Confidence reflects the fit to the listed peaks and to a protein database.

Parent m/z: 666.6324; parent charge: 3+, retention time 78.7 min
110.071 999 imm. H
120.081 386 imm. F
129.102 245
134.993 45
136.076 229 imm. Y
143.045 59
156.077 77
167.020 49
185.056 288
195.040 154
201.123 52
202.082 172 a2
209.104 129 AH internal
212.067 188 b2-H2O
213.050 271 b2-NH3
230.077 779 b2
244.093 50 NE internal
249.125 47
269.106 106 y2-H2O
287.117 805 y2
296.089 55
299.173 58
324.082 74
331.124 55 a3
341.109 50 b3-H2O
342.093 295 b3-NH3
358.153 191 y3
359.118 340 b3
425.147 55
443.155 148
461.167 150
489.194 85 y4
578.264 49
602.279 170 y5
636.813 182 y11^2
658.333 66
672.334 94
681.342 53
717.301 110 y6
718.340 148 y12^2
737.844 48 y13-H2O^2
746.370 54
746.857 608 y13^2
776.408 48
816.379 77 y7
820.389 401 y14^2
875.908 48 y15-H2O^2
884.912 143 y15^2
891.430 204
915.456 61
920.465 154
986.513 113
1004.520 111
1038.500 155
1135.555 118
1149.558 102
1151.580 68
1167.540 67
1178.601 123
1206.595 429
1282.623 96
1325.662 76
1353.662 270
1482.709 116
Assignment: DNEFGYSNRVVDLMAHM
Confidence: 99%
Formula: C85H128N24O28S2; Error: -0.9 ppm; Cleavages seen: 11 of 16; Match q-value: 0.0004; From protein: Glyceraldehyde-3-phosphate dehydrogenase (GAPDH, P04406); Organism: Homo sapiens; Measured neutral mass: 1996.875 Da; Stretches of unproven order: D1-N2, S7-V10, H16-M17

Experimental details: Species listed for the study: Escherichia coli and Homo sapiens. The sample: strain: A549; material: cells. Digestion enzyme: none used. Fragmentation: HCD; instrument: Orbitrap Exploris 480.